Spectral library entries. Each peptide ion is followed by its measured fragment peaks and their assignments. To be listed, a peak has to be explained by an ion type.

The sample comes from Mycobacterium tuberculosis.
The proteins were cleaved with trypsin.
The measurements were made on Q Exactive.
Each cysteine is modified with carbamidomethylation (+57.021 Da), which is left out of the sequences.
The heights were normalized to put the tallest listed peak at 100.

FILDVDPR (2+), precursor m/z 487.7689
120.081 43 imm(F)
175.118 13 y1
233.163 45 a2
255.146 6 y2-NH3
261.161 14 b2
272.172 100 y2
601.289 4 y5
714.371 12 y6
Conf.: 98%

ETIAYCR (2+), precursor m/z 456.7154
175.118 74 y1
335.150 32 y2
498.212 53 y3
569.245 100 y4
682.344 23 y5
Conf.: 99%

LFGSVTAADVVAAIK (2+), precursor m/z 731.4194
120.081 72 imm(F)
233.166 100 a2
261.161 45 b2
318.182 27 b3
331.232 17 y3
387.204 26 b4-H2O
402.272 38 y4
405.207 17 b4
958.544 59 y10
1201.681 31 y13
1202.665 19 b13
Conf.: 99%